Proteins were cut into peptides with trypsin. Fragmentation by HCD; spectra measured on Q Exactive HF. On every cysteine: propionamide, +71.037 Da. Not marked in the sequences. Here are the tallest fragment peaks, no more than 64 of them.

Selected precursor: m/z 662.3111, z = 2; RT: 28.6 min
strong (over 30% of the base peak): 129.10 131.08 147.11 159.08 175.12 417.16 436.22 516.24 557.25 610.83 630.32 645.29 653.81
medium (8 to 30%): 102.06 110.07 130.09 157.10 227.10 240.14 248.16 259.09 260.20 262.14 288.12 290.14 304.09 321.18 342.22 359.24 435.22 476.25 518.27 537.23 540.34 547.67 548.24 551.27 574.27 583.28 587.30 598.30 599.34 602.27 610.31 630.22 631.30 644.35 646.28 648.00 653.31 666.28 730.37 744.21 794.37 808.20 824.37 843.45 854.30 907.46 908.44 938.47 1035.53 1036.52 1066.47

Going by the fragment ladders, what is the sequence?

A precursor at m/z 662.3111 with charge 2+ means a neutral mass of 1322.608 Da.

y series read C-terminus first; origin at water plus a proton (19.018):
y1 147.11: +128.09 = K
y2 262.14: +115.03 = D
y4 537.23: +275.09 = a gap consistent with C(+71.04) + T, or M(+15.99) + Q
y5 666.28: +129.05 = E
y6 794.37: +128.09 = K
y7 907.46: +113.09 = L/I
The gap from the last y ion to the whole peptide (MH+) is 416.15, which corresponds to an open gap

b ladder from the N-terminus, baseline proton = 1.007:
b2 159.08: +158.07 = a gap consistent with A + S, or G + T
b3 288.12: +129.04 = E
b4 417.16: +129.04 = E

Together the steps give {158.07}EELKE{275.09}DK, with each open stretch written as its mass. Any L could be I.

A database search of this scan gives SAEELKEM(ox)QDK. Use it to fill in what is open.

- SA: calculated 158.069, observed 158.07
- M(ox)Q: calculated 275.094, observed 275.09
Its calculated mass is 1322.602 Da, and the precursor gives 1322.608.

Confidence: near certain, 99%
Fragment matches: imm E = 102.06, y1-H2O+ = 129.10, y1-NH3+ = 130.09, a2+ = 131.08, y1+ = 147.11, b2+ = 159.08, y2+ = 262.14, b3+ = 288.12, b4+ = 417.16, y4+ = 537.23, y9-CH4SO++ = 551.27, y9-H2O++ = 574.27, y9++ = 583.28, y5-CH4SO+ = 602.27, parent-H2O++ = 653.31, parent-H2O++ isotope = 653.81, y5+ = 666.28, y6-CH4SO+ = 730.37, y6+ = 794.37, y7+ = 907.46